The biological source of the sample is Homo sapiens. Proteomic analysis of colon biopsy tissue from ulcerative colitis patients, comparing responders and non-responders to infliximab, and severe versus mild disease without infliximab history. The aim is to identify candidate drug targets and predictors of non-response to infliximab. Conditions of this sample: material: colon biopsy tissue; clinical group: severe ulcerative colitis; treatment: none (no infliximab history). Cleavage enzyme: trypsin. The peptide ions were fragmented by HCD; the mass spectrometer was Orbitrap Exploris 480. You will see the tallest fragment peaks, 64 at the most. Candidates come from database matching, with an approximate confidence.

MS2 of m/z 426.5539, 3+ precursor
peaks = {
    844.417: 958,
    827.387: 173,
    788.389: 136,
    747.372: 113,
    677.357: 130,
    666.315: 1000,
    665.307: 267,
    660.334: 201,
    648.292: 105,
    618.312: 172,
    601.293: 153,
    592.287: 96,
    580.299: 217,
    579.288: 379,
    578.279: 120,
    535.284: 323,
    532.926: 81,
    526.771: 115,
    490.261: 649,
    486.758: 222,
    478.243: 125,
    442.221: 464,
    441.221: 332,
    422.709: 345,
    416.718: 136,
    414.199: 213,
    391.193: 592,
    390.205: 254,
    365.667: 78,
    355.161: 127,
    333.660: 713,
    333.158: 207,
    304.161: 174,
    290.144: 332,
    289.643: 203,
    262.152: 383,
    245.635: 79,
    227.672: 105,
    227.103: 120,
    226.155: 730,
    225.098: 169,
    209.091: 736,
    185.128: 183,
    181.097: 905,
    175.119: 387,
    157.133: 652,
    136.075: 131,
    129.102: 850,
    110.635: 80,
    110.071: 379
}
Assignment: [-18.0106]-EPPKPEQVESR - favoured, 70% or something else - outside chance, 30%
Measured neutral mass: 1276.640 Da
Interpreted peaks: 175.119 y1, 262.152 y2, 391.193 y3, 490.261 y4, 245.635 y4++, 618.312 y5, 747.372 y6, 844.417 y7, 422.709 y7++, 486.758 y8++, 535.284 y9++, 209.091 b2, 660.334 b6, 788.389 b7, 601.293 y5-NH3, 365.667 y6-NH3++, 827.387 y7-NH3, 414.199 y7-NH3++, 478.243 y8-NH3++, 526.771 y9-NH3++, 181.097 a2, 226.155 internal-PK, 227.103 internal-PE, 355.161 internal-PEQ, 677.357 internal-PPKPEQ